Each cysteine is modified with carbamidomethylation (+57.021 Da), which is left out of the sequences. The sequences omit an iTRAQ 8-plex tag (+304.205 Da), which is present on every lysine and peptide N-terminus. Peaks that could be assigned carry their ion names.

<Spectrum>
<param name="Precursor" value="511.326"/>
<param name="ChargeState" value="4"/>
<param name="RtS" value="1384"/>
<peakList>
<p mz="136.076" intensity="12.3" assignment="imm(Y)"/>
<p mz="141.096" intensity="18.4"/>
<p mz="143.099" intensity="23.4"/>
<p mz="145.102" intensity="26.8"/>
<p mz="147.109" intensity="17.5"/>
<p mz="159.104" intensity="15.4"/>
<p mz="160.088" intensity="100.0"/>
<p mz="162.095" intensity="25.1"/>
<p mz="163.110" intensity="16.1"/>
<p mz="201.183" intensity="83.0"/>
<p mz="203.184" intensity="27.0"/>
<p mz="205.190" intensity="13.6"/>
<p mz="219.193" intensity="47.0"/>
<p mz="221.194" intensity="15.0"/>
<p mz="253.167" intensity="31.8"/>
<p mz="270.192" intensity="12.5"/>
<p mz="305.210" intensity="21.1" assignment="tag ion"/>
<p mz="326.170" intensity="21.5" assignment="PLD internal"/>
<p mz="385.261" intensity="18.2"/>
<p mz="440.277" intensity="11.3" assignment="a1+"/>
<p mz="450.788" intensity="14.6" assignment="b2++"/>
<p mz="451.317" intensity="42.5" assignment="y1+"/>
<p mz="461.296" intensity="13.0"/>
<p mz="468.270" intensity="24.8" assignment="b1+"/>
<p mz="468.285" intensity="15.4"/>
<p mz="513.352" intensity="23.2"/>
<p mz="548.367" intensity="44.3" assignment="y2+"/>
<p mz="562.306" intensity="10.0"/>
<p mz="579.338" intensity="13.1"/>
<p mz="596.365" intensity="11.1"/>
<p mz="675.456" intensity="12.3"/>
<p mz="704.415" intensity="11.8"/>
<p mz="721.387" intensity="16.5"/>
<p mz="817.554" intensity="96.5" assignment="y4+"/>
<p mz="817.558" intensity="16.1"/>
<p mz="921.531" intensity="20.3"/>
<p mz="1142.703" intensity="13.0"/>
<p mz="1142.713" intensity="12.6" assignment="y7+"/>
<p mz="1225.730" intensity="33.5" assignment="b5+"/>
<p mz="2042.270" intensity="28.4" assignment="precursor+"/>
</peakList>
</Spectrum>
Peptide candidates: {"YKPLDLRPK": "99%"}
PTMs: only the fixed ones | Elemental formula: C74[13C]21H160N23[15N]3O22 | Intensity explained: 35% | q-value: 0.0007 | Order taken from the database: P3-D5, L6-R7

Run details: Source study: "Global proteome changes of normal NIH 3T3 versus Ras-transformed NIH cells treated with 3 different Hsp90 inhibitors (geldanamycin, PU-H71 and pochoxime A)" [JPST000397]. Sample organism: Mus musculus. Conditions of this sample: material: cultured fibroblast cells; time: 24 h treatment; medium: DMEM with 10% fetal bovine serum; mixed in run: normal NIH-3T3 and Ras-transformed NIH-3T3 cells treated with vehicle (DMSO), geldanamycin, PU-H71 or pochoxime A. Cleavage enzyme: trypsin. The experiment used TripleTOF 5600 as its mass spectrometer.